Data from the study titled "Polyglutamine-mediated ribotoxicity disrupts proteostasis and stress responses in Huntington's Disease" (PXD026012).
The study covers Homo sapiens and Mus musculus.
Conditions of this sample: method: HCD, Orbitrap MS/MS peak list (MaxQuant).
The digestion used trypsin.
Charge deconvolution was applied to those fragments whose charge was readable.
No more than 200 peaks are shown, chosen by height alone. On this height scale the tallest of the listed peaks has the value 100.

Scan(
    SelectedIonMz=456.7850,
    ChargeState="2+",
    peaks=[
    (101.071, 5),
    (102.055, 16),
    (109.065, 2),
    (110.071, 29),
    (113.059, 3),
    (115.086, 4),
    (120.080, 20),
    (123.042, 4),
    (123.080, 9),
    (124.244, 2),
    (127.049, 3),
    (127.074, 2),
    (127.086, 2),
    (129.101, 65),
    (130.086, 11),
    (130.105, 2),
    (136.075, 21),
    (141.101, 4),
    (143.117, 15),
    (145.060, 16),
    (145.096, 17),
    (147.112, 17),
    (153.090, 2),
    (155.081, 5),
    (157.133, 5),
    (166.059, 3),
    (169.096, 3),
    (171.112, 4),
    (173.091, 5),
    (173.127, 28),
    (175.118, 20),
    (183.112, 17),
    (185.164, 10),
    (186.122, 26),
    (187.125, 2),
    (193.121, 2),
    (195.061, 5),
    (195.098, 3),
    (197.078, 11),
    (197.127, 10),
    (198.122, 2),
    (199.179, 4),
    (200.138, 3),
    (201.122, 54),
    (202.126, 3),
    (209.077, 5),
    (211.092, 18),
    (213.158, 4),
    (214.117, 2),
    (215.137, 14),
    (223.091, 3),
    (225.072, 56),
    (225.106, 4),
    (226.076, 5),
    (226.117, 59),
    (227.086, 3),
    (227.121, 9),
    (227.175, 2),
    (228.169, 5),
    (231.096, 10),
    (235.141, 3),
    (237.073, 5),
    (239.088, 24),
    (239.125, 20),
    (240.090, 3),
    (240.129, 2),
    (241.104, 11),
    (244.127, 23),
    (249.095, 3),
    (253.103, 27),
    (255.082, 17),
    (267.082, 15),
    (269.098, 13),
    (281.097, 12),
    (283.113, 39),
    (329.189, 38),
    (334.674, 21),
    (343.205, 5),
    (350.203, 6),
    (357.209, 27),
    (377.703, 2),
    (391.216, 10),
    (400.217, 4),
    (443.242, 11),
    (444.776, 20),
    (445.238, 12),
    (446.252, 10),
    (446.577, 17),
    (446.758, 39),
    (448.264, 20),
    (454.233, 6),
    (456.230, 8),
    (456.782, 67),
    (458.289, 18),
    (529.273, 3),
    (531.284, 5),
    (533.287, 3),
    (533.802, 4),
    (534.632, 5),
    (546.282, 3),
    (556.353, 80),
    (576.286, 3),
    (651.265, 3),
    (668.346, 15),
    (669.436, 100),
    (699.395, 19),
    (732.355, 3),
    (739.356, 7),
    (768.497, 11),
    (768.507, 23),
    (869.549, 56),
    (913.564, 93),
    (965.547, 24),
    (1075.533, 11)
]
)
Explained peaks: y6 (669.436), y5 (556.353), precursor(2+) (456.782), b2-H2O (226.117), y3 (329.189), b3 (357.209), b2 (244.127), y7 (768.507), precursor-NH3(2+) (448.264), y1 (175.118), b1 (145.060), b2-H2O M+1 (227.121)
Top candidate: (+43.01)-TVIVKGPR 0.85
Modifications: carbamylation on the N-terminus | Monoisotopic mass: 911.5553 Da | Mass error: +0.2 ppm | Share of listed intensity explained: 28% | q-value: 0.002 | Order not fixed by the main ion series: V4-K5, G6-P7